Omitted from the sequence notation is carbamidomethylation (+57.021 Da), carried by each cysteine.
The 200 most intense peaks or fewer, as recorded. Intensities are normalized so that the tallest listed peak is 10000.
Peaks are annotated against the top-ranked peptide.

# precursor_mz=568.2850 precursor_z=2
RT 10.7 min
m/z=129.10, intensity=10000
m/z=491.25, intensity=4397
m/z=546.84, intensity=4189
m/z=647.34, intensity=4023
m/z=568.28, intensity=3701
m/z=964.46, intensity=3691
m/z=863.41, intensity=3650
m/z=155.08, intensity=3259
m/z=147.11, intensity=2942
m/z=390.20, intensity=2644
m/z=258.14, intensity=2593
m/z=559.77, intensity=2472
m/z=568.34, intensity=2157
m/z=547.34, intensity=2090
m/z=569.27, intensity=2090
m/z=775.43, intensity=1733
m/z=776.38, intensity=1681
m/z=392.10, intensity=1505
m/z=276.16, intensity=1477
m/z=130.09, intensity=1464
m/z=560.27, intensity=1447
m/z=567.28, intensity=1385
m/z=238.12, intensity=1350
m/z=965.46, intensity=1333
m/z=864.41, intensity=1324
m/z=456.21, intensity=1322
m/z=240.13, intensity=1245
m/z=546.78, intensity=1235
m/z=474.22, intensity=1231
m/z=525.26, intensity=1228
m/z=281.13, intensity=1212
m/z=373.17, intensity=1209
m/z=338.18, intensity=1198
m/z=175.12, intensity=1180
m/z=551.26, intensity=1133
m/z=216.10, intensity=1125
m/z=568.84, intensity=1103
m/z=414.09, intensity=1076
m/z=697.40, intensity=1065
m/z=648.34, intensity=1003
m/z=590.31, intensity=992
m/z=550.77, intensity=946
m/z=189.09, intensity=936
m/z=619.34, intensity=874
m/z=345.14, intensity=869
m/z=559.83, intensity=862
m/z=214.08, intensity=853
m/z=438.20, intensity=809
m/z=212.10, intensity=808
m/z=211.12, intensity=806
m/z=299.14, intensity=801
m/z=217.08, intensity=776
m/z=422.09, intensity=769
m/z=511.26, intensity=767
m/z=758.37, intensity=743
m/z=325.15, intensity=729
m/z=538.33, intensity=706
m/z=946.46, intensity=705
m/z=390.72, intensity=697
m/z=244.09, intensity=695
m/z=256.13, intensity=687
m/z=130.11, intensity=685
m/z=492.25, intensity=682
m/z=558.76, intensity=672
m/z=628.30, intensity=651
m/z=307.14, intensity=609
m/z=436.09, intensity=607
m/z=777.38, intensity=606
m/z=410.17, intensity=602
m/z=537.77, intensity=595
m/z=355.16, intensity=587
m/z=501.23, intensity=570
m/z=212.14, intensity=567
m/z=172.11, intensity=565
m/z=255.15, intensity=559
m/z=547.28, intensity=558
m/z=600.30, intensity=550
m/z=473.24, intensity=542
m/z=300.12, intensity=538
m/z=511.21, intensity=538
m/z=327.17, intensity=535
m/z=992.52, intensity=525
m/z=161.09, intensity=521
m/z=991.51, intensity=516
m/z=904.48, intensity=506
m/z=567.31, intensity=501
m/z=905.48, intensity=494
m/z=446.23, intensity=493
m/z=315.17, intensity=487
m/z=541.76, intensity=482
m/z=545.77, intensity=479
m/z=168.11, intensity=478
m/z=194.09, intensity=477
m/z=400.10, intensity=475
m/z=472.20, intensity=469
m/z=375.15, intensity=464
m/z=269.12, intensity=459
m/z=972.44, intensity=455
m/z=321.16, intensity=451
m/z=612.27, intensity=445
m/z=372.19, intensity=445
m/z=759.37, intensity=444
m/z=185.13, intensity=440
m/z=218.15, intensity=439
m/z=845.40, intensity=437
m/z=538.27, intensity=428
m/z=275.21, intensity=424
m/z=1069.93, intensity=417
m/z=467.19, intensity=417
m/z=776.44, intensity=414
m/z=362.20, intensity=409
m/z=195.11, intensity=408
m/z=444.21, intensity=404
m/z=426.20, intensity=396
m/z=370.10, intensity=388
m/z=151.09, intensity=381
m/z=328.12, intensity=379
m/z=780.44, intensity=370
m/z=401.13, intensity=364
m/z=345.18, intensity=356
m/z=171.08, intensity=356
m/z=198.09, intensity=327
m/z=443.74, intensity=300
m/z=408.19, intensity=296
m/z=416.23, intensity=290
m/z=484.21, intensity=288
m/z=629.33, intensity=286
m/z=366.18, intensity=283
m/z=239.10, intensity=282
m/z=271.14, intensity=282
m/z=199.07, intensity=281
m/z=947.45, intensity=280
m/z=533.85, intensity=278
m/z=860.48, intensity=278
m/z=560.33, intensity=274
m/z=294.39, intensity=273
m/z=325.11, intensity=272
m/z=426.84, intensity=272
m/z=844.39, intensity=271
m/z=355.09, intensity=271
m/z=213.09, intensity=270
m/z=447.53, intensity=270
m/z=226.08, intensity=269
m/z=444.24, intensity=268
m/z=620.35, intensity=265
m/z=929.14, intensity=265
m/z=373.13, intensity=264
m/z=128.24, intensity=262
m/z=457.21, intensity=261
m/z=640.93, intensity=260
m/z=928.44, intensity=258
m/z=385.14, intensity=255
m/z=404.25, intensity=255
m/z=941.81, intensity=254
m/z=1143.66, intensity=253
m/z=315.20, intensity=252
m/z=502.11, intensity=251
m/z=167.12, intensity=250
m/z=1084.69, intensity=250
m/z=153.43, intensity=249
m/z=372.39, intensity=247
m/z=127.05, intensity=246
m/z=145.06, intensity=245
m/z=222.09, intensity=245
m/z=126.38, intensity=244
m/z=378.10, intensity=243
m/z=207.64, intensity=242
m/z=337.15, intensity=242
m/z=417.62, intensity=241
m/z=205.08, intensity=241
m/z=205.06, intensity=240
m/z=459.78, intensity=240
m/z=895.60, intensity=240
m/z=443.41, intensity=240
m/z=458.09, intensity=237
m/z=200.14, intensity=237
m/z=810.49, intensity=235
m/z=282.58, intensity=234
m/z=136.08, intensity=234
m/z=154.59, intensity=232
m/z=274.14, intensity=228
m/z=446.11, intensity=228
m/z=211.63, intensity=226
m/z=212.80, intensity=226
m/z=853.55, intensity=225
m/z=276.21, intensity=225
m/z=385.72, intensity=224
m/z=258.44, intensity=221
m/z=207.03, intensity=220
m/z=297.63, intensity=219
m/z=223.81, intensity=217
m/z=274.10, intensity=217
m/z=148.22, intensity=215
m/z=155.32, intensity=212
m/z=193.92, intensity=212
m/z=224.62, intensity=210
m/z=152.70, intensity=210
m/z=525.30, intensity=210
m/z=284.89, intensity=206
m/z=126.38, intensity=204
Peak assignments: 147.11 y1 +K, 276.16 y2 +E, 390.20 y3 +N, 491.25 y4 +T, 590.31 y5 +V, 647.34 y6 +G, 776.38 y7 +E, 863.41 y8 +S, 964.46 y9 +T, 172.11 b1 +(carb)-K, 129.10 y1-H2O, 130.09 y1-NH3, 258.14 y2-H2O, 372.19 y3-H2O, 373.17 y3-NH3, 473.24 y4-H2O, 474.22 y4-NH3, 629.33 y6-H2O, 315.17 y6-H2O²⁺, 758.37 y7-H2O, 845.40 y8-H2O, 946.46 y9-H2O, 255.15 b2-H2O, 256.13 b2-NH3, 472.20 b4-NH3, 628.30 b6-NH3, 559.77 precursor-NH3²⁺, 274.10 SEG internal, 345.14 TNE internal, 375.15 TSEG internal, 444.21 VTNE internal, 130.11 y1-H2O 13C, 492.25 y4 13C, 560.27 precursor-NH3²⁺ 13C, 648.34 y6 13C, 777.38 y7 13C, 864.41 y8 13C, 965.46 y9 13C
Proposed sequence: (carb)-KTSEGVTNEK
Conf.: 0.99
Modified residues: carbamylation on the N-terminus
Formula: C45H78N14O20
Calculated monoisotopic mass: 1134.5517 Da
Cleavages seen: 9 of 9
From protein: Peptidyl-prolyl cis-trans isomerase FKBP5 (FKBP5, Q13451)
Position in protein: 432-441

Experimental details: The sample was taken from Homo sapiens. Sample details: clinical group: histologically normal; time: adult; material: monocytes; extract: basic reversed-phase peptide fractionation; method: basic reversed-phase fractionation, LTQ Orbitrap Elite; fraction: 19. Proteins were subjected to digestion with trypsin. Fragment ions were generated by HCD.